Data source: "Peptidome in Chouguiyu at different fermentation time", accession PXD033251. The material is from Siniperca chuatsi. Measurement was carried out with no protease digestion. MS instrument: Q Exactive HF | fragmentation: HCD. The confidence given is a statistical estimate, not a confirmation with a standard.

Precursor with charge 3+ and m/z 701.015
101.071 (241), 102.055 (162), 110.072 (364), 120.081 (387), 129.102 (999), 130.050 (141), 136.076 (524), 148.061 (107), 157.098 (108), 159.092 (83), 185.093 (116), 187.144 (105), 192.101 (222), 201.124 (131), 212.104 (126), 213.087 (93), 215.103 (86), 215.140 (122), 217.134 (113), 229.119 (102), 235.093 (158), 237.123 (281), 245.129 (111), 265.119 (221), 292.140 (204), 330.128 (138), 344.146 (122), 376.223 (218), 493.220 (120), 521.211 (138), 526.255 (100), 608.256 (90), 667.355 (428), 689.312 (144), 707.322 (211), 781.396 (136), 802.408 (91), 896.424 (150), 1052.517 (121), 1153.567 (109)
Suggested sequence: YTLDDVIQTGVDNPGHPFI (confident)
Monoisotopic mass: 2100.0164 Da
Share of listed intensity explained: 81%
Bond coverage: 9 of 18
Source protein: creatine kinase (C7ASM1)
Protein positions: 51-69
Neutral mass: 2100.023 Da
Residues whose order the peaks leave open: Y1-T2, L3-D5, I7-Q8, G10-V11, P14-H16, P17-I19
Annotation:
101.071 241 imm Q
102.055 162 unknown
110.072 364 imm H
120.081 387 imm F
129.102 999 internal GV-CO
130.050 141 unknown
136.076 524 imm Y
148.061 107 unknown
157.098 108 internal GV
159.092 83 unknown
185.093 116 unknown
187.144 105 internal TL-CO
192.101 222 unknown
201.124 131 internal LD-CO
212.104 126 internal NP
213.087 93 unknown
215.103 86 internal DV
215.140 122 internal TL
217.134 113 internal PF-CO
229.119 102 internal LD
235.093 158 unknown
237.123 281 a2
245.129 111 internal PF
265.119 221 b2
292.140 204 internal PGH
330.128 138 internal DDV
344.146 122 internal LDD
376.223 218 y3
493.220 120 unknown
521.211 138 unknown
526.255 100 unknown
608.256 90 b5
667.355 428 y6
689.312 144 b6-H2O
707.322 211 b6
781.396 136 y7
802.408 91 b7-H2O
896.424 150 y8
1052.517 121 y10
1153.567 109 y11